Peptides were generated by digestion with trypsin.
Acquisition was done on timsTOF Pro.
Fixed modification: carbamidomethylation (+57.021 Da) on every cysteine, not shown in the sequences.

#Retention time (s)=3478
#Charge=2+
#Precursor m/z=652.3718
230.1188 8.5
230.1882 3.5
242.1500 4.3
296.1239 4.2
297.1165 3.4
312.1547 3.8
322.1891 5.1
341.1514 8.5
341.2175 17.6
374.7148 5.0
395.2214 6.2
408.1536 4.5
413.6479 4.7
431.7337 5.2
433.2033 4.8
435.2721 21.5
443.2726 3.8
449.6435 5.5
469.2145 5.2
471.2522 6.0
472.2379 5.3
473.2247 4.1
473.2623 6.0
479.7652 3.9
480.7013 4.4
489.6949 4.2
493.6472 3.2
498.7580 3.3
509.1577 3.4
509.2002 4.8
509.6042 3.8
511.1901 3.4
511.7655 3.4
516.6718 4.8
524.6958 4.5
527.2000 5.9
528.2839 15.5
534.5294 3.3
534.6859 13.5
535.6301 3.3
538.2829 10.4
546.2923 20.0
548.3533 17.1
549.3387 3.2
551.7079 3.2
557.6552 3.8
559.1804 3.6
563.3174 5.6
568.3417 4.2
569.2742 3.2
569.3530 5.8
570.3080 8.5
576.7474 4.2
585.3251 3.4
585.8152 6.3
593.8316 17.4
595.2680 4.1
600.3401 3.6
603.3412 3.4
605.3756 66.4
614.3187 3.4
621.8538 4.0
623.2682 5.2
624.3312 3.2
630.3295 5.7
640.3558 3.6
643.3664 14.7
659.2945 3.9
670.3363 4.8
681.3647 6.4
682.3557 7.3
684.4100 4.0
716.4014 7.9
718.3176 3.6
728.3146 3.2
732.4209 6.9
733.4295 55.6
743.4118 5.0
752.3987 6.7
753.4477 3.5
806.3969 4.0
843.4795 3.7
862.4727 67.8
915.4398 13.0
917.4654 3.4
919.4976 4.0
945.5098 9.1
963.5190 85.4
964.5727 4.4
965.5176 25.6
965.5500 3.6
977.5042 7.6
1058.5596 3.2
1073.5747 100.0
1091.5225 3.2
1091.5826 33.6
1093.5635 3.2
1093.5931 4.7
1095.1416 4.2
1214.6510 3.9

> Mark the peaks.
242.1500 → int. LQ
322.1891 → y(2)
341.2175 → b(3)
435.2721 → y(3)
472.2379 → int. LQTE
473.2623 → y(8)-18^2
546.2923 → y(9)^2
548.3533 → y(4)
593.8316 → y(10)-18^2
605.3756 → y(5)
643.3664 → prec-18^2
681.3647 → b(6)-18
716.4014 → y(6)-17
733.4295 → y(6)
862.4727 → y(7)
945.5098 → y(8)-18
963.5190 → y(8)
965.5176 → b(9)-17
1073.5747 → y(9)-18
1091.5826 → y(9)

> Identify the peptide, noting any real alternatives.
VLQTEQGLLFR
Assignment confidence: 99%

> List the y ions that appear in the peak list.
y2, y3, y4, y5, y6, y7, y8 and y9.

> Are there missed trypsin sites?
Missed cleavages: none.

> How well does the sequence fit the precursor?
The m/z calculates to 652.3721, so the error is -0.4 ppm.

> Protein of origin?
Semaphorin 3G (SEMA3G, G3MYK9), residues 632 to 642.